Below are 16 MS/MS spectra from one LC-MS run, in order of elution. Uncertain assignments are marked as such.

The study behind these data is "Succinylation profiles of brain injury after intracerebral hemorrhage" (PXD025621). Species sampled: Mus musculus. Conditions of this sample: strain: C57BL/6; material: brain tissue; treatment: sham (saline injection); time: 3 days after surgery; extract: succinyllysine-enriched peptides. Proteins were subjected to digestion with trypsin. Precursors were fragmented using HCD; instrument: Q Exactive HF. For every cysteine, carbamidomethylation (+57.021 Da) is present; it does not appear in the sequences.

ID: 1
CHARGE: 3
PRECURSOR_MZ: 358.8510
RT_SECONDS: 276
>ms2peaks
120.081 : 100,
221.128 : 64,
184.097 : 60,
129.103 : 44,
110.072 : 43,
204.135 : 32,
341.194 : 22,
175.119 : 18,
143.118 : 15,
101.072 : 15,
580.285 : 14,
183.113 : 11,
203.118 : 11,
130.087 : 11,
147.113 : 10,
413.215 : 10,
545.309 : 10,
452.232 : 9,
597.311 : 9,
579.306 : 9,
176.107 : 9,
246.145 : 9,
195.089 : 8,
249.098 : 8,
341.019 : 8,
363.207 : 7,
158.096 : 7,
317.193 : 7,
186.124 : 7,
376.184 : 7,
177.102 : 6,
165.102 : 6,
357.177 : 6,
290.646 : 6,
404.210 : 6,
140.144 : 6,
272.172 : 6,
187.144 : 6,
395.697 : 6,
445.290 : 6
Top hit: TFK[+100.0160]QQHGK selected as M+1 - 90%
Monoisotopic mass: 1072.5302 Da
Fragment assignments: 101.072 -> imm(Q); 110.072 -> imm(H); 120.081 -> imm(F); 129.103 -> y1-18; 130.087 -> y1-17; 147.113 -> y1; 186.124 -> y2-18; 195.089 -> internal HG; 204.135 -> y2; 221.128 -> a2; 290.646 -> y5-17^2+; 341.194 -> y3; 357.177 -> internal K[+100.0160]Q; 376.184 -> internal FK[+100.0160]; 413.215 -> y6^2+; 580.285 -> y5-17; 597.311 -> y5

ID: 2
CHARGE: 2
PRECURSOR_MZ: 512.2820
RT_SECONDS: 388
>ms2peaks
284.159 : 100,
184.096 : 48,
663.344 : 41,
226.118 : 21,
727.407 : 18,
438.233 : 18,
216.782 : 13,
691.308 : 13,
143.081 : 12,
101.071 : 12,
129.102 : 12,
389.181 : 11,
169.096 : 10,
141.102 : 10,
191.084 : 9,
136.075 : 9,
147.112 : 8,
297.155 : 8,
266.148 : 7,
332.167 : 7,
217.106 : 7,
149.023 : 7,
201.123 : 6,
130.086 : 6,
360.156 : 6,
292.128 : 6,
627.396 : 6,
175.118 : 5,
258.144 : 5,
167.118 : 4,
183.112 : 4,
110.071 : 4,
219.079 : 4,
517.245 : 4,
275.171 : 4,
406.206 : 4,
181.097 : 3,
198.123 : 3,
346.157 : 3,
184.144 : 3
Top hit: unassigned

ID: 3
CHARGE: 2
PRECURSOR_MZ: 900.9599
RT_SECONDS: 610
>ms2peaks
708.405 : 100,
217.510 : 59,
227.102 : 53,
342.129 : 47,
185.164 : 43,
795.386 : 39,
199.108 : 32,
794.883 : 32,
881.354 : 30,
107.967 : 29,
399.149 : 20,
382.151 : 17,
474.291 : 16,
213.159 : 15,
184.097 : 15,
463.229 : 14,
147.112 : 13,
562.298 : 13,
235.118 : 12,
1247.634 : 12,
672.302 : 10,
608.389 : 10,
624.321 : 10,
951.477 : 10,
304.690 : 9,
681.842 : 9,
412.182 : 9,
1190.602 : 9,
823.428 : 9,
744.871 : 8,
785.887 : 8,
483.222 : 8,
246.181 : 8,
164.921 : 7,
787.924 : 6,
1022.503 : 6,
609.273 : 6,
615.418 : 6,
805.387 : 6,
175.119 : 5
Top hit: VIPEN[+0.9840]GPAAQDPHK[+100.0160]VK - 90%
Monoisotopic mass: 1799.9054 Da
Fragment assignments: 147.112 -> y1; 185.164 -> a2; 213.159 -> b2; 246.181 -> y2; 342.129 -> internal PEN[+0.9840]; 399.149 -> internal PEN[+0.9840]G; 412.182 -> internal AQDP; 463.229 -> internal PHK[+100.0160]; 474.291 -> y3; 483.222 -> internal PAAQD; 562.298 -> internal PHK[+100.0160]V; 624.321 -> y11^2+; 708.405 -> y5; 794.883 -> y14^2+; 795.386 -> y14^2+ M+1; 823.428 -> y6; 1190.602 -> y10; 1247.634 -> y11

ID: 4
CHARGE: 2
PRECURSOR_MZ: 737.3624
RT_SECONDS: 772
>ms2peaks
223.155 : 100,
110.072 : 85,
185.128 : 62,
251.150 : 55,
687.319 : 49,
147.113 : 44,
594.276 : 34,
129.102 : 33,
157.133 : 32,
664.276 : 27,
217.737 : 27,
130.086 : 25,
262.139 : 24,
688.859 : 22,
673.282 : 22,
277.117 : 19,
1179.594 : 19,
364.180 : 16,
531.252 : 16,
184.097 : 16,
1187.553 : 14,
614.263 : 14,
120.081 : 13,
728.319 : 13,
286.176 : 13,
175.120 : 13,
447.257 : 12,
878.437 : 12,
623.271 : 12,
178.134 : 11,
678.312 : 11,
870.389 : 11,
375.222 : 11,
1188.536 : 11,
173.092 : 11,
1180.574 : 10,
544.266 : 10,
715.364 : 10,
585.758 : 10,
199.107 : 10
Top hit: LATPEDK[+100.0160]QDIDK selected as M+1 - 40%
Fragment assignments: 129.102 -> y1-18; 130.086 -> y1-17; 147.113 -> y1; 157.133 -> a2; 185.128 -> b2; 262.139 -> y2; 286.176 -> b3; 375.222 -> y3; 585.758 -> y9-17^2+; 594.276 -> y9^2+; 1187.553 -> y9

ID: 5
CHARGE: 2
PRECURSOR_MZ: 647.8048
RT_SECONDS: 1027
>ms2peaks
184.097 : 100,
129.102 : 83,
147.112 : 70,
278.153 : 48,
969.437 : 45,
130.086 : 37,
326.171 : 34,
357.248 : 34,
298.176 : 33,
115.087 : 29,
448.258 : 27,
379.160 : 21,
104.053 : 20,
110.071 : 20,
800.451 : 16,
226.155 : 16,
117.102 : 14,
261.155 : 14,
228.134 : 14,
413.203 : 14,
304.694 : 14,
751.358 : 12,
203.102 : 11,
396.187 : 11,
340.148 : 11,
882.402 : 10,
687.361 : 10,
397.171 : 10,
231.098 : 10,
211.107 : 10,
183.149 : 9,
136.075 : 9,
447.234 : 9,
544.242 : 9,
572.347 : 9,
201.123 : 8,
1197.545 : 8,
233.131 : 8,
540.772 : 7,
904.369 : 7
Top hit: PK[+100.0160]SMSTDGLMK - 90%
Monoisotopic mass: 1293.5945 Da
Fragment assignments: 104.053 -> imm(M); 129.102 -> y1-18; 130.086 -> y1-17; 147.112 -> y1; 278.153 -> y2; 298.176 -> a2; 326.171 -> b2; 413.203 -> b3; 448.258 -> y4; 544.242 -> b4; 751.358 -> y7; 882.402 -> y8; 904.369 -> b8; 969.437 -> y9; 1197.545 -> y10

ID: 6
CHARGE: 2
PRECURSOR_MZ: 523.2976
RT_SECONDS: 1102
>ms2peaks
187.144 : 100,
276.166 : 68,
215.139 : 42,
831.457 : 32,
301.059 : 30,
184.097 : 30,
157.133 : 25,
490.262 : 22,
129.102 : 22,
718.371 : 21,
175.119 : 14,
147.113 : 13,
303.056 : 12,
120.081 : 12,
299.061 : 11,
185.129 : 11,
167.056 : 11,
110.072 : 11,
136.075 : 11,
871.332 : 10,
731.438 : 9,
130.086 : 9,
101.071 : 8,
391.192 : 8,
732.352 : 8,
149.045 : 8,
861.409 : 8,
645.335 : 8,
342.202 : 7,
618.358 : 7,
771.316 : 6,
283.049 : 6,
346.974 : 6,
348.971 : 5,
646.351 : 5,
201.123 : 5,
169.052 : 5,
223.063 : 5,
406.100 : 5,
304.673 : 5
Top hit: TLLK[+100.0160]VDTR - 90%
Monoisotopic mass: 1044.5815 Da
Fragment assignments: 175.119 -> y1; 187.144 -> a2; 215.139 -> b2; 276.166 -> y2; 342.202 -> internal LK[+100.0160]; 391.192 -> y3; 490.262 -> y4; 718.371 -> y5; 831.457 -> y6

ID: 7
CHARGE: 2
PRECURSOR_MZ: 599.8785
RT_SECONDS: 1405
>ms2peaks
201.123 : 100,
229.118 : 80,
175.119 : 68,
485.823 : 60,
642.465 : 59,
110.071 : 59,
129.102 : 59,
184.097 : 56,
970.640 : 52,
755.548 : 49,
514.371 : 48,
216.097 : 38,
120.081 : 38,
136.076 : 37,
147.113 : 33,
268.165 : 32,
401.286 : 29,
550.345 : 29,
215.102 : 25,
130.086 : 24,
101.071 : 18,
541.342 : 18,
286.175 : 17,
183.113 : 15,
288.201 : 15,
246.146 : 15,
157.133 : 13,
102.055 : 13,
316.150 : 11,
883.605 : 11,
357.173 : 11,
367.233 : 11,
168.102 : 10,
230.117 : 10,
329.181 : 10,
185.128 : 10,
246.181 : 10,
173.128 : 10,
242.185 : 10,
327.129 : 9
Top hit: VESQLKILIR - 99%
Monoisotopic mass: 1197.7445 Da
Fragment assignments: 101.071 -> imm(Q); 102.055 -> imm(E); 175.119 -> y1; 201.123 -> a2; 216.097 -> internal SQ; 229.118 -> b2; 242.185 -> internal LK; 288.201 -> y2; 316.150 -> b3; 329.181 -> internal SQL; 401.286 -> y3; 485.823 -> y8^2+; 514.371 -> y4; 541.342 -> y9-18^2+; 550.345 -> y9^2+; 642.465 -> y5; 755.548 -> y6; 883.605 -> y7; 970.640 -> y8

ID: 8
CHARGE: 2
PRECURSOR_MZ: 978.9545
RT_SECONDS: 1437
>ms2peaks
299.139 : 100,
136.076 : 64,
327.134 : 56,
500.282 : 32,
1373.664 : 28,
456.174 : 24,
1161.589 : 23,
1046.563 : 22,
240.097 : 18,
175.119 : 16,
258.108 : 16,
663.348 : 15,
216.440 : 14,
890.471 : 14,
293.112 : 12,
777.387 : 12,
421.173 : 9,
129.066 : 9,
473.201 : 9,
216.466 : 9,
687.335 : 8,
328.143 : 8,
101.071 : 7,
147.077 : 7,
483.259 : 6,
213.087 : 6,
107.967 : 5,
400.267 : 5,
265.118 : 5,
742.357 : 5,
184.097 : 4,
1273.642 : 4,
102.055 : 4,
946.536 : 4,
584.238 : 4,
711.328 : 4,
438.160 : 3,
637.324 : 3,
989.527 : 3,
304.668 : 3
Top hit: YYEQPDN[+0.9840]GVLNYPK[+100.0160]R - 90%
Monoisotopic mass: 1955.8901 Da
Fragment assignments: 101.071 -> imm(Q); 102.055 -> imm(E); 136.076 -> imm(Y); 175.119 -> y1; 213.087 -> internal PD; 240.097 -> internal EQ-18; 258.108 -> internal EQ; 265.118 -> internal YE-28; 293.112 -> internal YE; 299.139 -> a2; 327.134 -> b2; 421.173 -> internal YEQ; 438.160 -> b3-18; 456.174 -> b3; 483.259 -> y3-17; 500.282 -> y3; 584.238 -> b4; 663.348 -> y4; 687.335 -> y11^2+; 742.357 -> y12-18^2+; 777.387 -> y5; 890.471 -> y6; 1046.563 -> y8; 1161.589 -> y9; 1373.664 -> y11

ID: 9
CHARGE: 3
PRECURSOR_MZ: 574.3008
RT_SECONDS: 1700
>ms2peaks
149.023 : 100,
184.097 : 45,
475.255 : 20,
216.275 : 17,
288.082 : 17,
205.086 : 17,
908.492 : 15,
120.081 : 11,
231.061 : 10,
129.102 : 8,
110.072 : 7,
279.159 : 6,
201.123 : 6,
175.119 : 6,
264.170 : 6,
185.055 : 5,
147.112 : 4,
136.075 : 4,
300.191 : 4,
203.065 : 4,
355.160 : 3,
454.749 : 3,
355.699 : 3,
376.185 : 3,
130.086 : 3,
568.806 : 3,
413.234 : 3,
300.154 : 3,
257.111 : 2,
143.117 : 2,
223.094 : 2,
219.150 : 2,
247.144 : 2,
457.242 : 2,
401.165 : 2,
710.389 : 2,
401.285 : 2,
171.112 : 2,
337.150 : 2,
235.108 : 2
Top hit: DN[+0.9840]GLLAK[+100.0160]PTHGDIIR - 40%
Fragment assignments: 110.072 -> imm(H); 175.119 -> y1; 203.065 -> a2; 231.061 -> b2; 288.082 -> b3; 355.699 -> y6^2+; 401.165 -> b4; 401.285 -> y3; 454.749 -> y8^2+; 568.806 -> y9^2+; 710.389 -> y6; 908.492 -> y8

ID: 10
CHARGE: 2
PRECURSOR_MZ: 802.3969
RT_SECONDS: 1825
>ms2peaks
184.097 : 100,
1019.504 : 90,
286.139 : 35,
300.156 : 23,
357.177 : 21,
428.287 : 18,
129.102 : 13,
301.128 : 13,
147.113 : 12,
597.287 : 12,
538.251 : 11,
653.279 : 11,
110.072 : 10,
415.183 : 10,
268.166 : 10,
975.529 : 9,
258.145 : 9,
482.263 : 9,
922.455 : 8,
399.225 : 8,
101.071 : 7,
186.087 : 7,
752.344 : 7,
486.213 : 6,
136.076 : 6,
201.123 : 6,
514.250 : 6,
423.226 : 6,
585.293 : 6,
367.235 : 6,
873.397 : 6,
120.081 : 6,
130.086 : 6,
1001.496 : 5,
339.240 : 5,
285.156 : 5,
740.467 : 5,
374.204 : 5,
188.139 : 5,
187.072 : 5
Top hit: AN[+0.9840]VAK[+100.0160]PGLVDDFEK - 90%
Monoisotopic mass: 1602.7777 Da
Fragment assignments: 120.081 -> imm(F); 129.102 -> y1-18; 130.086 -> y1-17; 147.113 -> y1; 187.072 -> b2; 258.145 -> a3; 268.166 -> internal PGL; 286.139 -> b3; 300.156 -> internal AK[+100.0160]; 357.177 -> b4; 367.235 -> internal PGLV; 399.225 -> internal VAK[+100.0160]; 423.226 -> y3; 482.263 -> internal PGLVD; 514.250 -> internal N[+0.9840]VAK[+100.0160]; 538.251 -> y4; 585.293 -> b5; 597.287 -> internal PGLVDD; 653.279 -> y5; 752.344 -> y6; 922.455 -> y8; 1001.496 -> y9-18; 1019.504 -> y9

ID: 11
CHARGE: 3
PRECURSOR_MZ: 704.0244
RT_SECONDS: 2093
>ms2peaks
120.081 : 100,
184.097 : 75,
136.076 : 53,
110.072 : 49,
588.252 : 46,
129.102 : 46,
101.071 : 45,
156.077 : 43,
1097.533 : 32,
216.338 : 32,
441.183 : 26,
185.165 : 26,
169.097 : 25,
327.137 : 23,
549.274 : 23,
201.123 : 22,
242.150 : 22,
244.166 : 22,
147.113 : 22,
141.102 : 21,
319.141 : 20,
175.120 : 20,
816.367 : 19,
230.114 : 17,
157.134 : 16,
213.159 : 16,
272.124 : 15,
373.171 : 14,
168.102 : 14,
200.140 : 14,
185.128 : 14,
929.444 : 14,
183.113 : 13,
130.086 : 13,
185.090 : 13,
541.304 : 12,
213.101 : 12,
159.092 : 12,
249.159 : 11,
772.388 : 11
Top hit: GDVTTQVALQPALK[+100.0160]FNGGGH - 90%
Monoisotopic mass: 2109.0491 Da
Fragment assignments: 101.071 -> imm(Q); 110.072 -> imm(H); 120.081 -> imm(F); 141.102 -> internal PA-28; 156.077 -> y1; 157.134 -> internal AL-28; 169.097 -> internal PA; 183.113 -> internal VT-18; 185.128 -> internal AL; 201.123 -> internal VT; 213.101 -> y2; 230.114 -> internal TQ; 242.150 -> internal LQ; 272.124 -> b3; 319.141 -> internal FNG; 327.137 -> y4; 373.171 -> b4; 441.183 -> y5; 549.274 -> y10^2+; 588.252 -> y6; 772.388 -> b8; 816.367 -> y7; 929.444 -> y8; 1097.533 -> y10

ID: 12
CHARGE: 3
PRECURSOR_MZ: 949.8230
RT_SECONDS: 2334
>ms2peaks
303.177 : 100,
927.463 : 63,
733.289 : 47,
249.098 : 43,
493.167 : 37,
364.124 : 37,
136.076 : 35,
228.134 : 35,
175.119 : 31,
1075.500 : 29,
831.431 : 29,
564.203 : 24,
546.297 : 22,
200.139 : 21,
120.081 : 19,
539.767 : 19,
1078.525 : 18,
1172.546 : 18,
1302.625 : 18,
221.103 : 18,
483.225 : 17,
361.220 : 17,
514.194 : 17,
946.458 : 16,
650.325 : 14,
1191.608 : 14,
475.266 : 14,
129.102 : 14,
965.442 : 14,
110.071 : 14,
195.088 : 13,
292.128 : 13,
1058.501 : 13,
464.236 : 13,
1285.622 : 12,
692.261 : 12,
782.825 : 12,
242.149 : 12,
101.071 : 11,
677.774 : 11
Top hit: GHLDNISNNLLIGAINIEN[+0.9840]GK[+100.0160]ANSVR - 40%
Fragment assignments: 110.071 -> imm(H); 175.119 -> y1; 195.088 -> b2; 242.149 -> internal IGA; 361.220 -> y3; 475.266 -> y4; 483.225 -> b9^2+; 539.767 -> b10^2+; 546.297 -> y5; 650.325 -> b6; 831.431 -> y7; 946.458 -> y8; 965.442 -> b9; 1075.500 -> y9; 1078.525 -> b10; 1191.608 -> b11; 1302.625 -> y11

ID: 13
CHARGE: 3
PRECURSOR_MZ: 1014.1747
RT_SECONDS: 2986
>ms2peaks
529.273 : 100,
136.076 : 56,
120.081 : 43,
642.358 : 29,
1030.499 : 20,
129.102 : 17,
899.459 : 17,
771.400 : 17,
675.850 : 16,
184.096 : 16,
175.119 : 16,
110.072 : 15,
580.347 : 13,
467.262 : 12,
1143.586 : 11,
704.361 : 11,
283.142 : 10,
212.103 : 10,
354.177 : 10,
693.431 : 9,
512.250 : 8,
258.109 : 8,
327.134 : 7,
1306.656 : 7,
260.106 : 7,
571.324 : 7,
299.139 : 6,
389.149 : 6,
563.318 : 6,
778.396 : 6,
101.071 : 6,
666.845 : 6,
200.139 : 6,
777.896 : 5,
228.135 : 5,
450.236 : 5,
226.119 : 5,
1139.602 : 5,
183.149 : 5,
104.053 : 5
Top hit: LPANALLGEENK[+100.0160]GFYYLM[+15.9949]QELPQER selected as M+1 - 40%
Fragment assignments: 101.071 -> imm(Q); 104.053 -> imm(M); 120.081 -> imm(F); 136.076 -> imm(Y); 175.119 -> y1; 183.149 -> a2; 226.119 -> internal PQ; 258.109 -> internal QE; 283.142 -> internal PAN; 299.139 -> internal YY-28; 327.134 -> internal YY; 354.177 -> internal PANA; 450.236 -> y7^2+; 467.262 -> b5; 512.250 -> y4-17; 529.273 -> y4; 563.318 -> b6-17; 580.347 -> b6; 642.358 -> y5; 666.845 -> b12-18^2+; 675.850 -> b12^2+; 693.431 -> b7; 704.361 -> b13^2+; 771.400 -> y6; 777.896 -> b14^2+; 778.396 -> b14^2+ M+1; 899.459 -> y7

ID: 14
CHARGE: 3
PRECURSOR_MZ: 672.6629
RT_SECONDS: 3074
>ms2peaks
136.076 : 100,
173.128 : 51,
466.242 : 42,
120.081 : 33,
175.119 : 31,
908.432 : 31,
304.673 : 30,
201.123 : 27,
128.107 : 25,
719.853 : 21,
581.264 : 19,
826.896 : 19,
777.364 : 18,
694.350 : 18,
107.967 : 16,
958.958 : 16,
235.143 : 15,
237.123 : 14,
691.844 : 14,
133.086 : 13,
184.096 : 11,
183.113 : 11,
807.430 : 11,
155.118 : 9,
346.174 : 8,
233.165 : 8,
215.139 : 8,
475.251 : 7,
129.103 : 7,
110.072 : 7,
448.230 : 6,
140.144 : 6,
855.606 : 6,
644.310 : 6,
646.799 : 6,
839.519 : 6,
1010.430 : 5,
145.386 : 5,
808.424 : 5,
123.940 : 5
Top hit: VTYVDFLAYDILDQYR with a sodium ion in place of a proton (+21.982 Da) (unlocalised) - 90%
Fragment assignments: 120.081 -> imm(F); 136.076 -> imm(Y); 173.128 -> a2; 175.119 -> y1; 183.113 -> b2-18; 201.123 -> b2; 346.174 -> b3-18; 448.230 -> y3-18; 466.242 -> y3; 475.251 -> internal VDFL; 581.264 -> y4; 694.350 -> y5; 719.853 -> y11^2+; 777.364 -> y12^2+; 807.430 -> y6; 826.896 -> y13^2+; 908.432 -> y14^2+; 958.958 -> y15^2+

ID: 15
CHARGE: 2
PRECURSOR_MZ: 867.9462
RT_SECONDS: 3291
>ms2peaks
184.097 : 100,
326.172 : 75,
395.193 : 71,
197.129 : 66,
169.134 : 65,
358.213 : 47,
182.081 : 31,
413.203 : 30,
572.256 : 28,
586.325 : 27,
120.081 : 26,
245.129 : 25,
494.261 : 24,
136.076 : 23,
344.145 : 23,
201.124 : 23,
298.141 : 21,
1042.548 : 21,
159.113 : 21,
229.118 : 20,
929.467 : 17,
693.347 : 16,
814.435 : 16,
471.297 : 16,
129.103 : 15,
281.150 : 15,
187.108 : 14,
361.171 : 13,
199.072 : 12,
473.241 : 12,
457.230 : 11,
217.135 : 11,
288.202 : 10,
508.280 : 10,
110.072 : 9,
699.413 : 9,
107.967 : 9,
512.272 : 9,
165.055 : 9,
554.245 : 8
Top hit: DLDK[+100.0160]PFLLPVESVY - 90%
Monoisotopic mass: 1733.8764 Da
Fragment assignments: 120.081 -> imm(F); 136.076 -> imm(Y); 182.081 -> y1; 201.124 -> a2; 229.118 -> b2; 281.150 -> y2; 326.172 -> internal PVE; 344.145 -> b3; 358.213 -> internal PFL; 413.203 -> internal PVES; 457.230 -> internal LDK[+100.0160]; 471.297 -> internal PFLL; 473.241 -> internal K[+100.0160]PF; 512.272 -> internal PVESV; 554.245 -> b4-18; 572.256 -> b4; 586.325 -> internal K[+100.0160]PFL; 693.347 -> y6; 929.467 -> b7; 1042.548 -> b8

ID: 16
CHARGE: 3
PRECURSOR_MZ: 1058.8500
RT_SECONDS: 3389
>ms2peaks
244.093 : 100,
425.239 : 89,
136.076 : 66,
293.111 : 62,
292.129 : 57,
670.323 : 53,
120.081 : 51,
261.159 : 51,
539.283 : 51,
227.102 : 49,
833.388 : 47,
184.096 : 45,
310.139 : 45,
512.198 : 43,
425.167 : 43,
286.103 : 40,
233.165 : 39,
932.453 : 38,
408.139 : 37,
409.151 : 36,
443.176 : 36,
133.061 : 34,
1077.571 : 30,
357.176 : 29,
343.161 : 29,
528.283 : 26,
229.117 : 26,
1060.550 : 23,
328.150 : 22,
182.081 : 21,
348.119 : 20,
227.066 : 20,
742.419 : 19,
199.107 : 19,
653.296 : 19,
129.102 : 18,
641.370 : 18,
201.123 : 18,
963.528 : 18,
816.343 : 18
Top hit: FLLGNLTGFNPETDSVPVK[+100.0160]NMYVIDQY - 40%
Fragment assignments: 120.081 -> imm(F); 136.076 -> imm(Y); 182.081 -> y1; 233.165 -> a2; 261.159 -> b2; 292.129 -> y2-18; 293.111 -> y2-17; 310.139 -> y2; 328.150 -> internal PET; 357.176 -> internal IDQ; 408.139 -> y3-17; 409.151 -> internal NMY; 425.167 -> y3; 425.239 -> internal PVK[+100.0160]; 443.176 -> internal PETD; 528.283 -> b5-17; 539.283 -> internal PVK[+100.0160]N; 641.370 -> b6-17; 670.323 -> internal PVK[+100.0160]NM; 742.419 -> b7-17; 833.388 -> internal PVK[+100.0160]NMY; 963.528 -> b9; 1060.550 -> b10-17; 1077.571 -> b10